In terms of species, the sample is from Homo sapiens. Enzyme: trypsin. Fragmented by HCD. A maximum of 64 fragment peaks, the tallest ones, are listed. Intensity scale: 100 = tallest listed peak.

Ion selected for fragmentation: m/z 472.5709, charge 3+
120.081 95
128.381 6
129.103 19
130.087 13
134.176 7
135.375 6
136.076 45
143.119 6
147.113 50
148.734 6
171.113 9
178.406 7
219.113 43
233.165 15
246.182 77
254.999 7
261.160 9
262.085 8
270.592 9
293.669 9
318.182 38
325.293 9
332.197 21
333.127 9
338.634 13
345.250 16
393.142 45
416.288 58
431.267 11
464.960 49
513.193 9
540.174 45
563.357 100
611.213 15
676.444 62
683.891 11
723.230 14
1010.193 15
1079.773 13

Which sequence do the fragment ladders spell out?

With a charge of 3+, the precursor at m/z 472.5709 amounts to 1414.691 Da as a neutral molecule.

From a start of water plus a proton (19.018), the y ions read from the C-terminal end:
y1 147.113: +128.095 = K
y2 246.182: +99.069 = V
y3 345.250: +99.068 = V
y4 416.288: +71.038 = A
y5 563.357: +147.069 = F
y6 676.444: +113.087 = L/I
From the end of the y ladder to the whole peptide (MH+): 739.25 = residues not identified by this step

b ladder, starting at 1.007 for a proton, read from the N-terminus:
b 393.142: +392.135 = residues not identified by this step
b 540.174: +147.032 = M(+15.99)
b 611.213: +71.039 = A

Given the precursor mass, the b ion at 611.213 and the y ion at 676.444 break bonds that are 129.05 apart: E

These singly charged ions give only part of the sequence: (392.135 Da)M[Oxidation]AELFAVVK. Any L could be I.

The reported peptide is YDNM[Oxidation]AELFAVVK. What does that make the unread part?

YDN weighs 392.133, for the gap of 392.135.
Calculated mass 1414.680 Da; observed 1414.691 Da.

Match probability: 0.99
Explained peaks:
120.081 immonium F
129.103 y1-H2O
130.087 y1-NH3
136.076 immonium Y
143.119 internal AV-CO
147.113 y1
171.113 internal AV
219.113 internal FA
233.165 internal LF-CO
246.182 y2
261.160 internal LF
262.085 internal NM[Oxidation]
318.182 internal FAV
332.197 internal LFA
345.250 y3
393.142 b3
416.288 y4
431.267 internal LFAV
540.174 b4
563.357 y5
611.213 b5
676.444 y6
723.230 b6-NH3